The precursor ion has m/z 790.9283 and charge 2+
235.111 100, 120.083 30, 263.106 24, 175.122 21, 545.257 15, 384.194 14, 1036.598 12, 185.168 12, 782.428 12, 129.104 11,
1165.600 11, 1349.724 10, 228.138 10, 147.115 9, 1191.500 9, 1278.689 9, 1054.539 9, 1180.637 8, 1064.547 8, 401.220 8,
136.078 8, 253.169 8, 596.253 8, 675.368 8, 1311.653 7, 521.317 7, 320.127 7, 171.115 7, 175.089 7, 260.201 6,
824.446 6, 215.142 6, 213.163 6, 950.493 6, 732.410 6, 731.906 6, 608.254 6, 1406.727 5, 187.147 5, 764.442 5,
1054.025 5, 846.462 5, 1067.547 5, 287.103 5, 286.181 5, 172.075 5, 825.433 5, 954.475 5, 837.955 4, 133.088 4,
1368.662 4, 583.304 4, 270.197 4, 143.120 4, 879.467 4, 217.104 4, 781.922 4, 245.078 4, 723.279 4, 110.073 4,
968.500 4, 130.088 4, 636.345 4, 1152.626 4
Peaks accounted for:
* 175.122 = y1 +R
* 401.220 = y3 +PE
* 824.446 = y6 +FYL
* 1036.598 = y8 +LV
* 1311.653 = y10 +C(cam)D
* 270.197 = b2 +IR
* 545.257 = b4 +C(cam)D
* 1067.547 = b8
* 1180.637 = b9 +L
* 1406.727 = b11 +PE
* 384.194 = y3-NH3
* 253.169 = b2-NH3
* 781.922 = parent-H2O++
* 120.083 = immonium F
* 136.078 = immonium Y
Likeliest peptide: IRC(cam)DLVFYLPER 99%
Modifications: carbamidomethylation on C3
Monoisotopic mass: 1579.8181 Da
Precursor error: +15.1 ppm
Share of listed intensity explained: 27%
Backbone bonds with an ion: 6 of 11
Precursor neutral mass: 1579.842 Da
Order not fixed by the main ion series: I1-R2, C3-D4, L5-V6, F7-Y8, P10-E11

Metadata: Experimental condition: material: bacterial cells; medium: meat simulation medium; time: exponential growth phase. Peptides were produced with trypsin as the protease. Instrument and fragmentation method: Q Exactive HF-X, HCD.